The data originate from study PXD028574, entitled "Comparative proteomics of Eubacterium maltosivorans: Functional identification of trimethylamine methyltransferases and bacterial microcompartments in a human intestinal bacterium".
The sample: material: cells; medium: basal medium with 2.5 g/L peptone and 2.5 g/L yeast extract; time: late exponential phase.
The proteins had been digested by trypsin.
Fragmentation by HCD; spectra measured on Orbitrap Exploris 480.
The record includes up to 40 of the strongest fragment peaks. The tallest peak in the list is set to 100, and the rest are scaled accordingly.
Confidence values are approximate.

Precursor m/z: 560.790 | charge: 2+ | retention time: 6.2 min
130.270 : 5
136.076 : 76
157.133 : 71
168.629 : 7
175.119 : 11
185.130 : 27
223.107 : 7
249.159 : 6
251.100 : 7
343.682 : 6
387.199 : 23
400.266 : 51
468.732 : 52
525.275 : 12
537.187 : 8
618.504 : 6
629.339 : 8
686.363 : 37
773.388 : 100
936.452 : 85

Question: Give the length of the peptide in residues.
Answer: 10 amino acid residues.

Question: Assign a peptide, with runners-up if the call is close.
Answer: ALYSGNDPKR
Confidence: very high, 99%

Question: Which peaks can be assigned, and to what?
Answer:
- 136.076: immonium Y
- 157.133: a2
- 175.119: y1
- 185.130: b2
- 223.107: internal YS-CO
- 251.100: internal YS
- 343.682: y6^2
- 387.199: y7^2
- 400.266: y3
- 468.732: y8^2
- 525.275: y9^2
- 629.339: y5
- 686.363: y6
- 773.388: y7
- 936.452: y8

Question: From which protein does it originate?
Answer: 3-oxoacyl-[acyl-carrier-protein] synthase 2 (fabF, A0A4P9C408), residues 206 to 215.

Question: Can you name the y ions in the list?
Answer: y1, y3, y5, y6, y7, y8 and y9.

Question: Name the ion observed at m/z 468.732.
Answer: That's y8^2 at m/z 468.732, in other words the last 8 residues (YSGNDPKR), charge 2+.

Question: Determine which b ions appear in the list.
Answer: b2.